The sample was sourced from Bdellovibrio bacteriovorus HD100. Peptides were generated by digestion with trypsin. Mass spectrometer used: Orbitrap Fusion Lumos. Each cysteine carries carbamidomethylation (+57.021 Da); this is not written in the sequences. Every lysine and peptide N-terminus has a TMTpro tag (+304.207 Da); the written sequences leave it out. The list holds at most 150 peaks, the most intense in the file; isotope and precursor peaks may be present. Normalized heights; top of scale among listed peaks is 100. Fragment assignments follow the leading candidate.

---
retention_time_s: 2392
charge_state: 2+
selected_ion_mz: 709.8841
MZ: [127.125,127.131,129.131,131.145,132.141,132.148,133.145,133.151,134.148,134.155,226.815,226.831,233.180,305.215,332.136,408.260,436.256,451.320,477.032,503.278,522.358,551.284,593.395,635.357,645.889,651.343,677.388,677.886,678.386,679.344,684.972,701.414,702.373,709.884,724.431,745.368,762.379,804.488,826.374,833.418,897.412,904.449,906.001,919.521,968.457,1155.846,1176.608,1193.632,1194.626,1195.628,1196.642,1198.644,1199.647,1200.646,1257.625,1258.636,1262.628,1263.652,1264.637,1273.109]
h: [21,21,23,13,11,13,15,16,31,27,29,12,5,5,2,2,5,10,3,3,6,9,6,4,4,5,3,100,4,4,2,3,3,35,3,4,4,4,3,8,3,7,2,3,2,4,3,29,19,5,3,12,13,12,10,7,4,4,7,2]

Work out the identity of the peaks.
451.32 y(1) +K, 522.36 y(2) +A, 593.40 y(3) +A, 436.26 b(1) +M, 551.28 b(2) +D, 679.34 b(3) +Q, 826.37 b(4) +M[Oxidation], 897.41 b(5) +A, 968.46 b(6) +A, 804.49 y(5)-CH4SO, 919.52 y(6)-CH4SO, 762.38 b(4)-CH4SO, 833.42 b(5)-CH4SO, 904.45 b(6)-CH4SO, 408.26 a(1), 651.34 a(3), 677.89 precursor-CH4SO++, 709.88 precursor++, 305.22 intact tag, 127.13 reporter, 127.13 reporter, 129.13 reporter, 131.15 reporter, 132.14 reporter, 132.15 reporter, 133.15 reporter, 133.15 reporter, 134.15 reporter, 134.16 reporter, 678.39 precursor-CH4SO++ M+1

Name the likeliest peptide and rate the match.
MDQM[Oxidation]AAK (99%)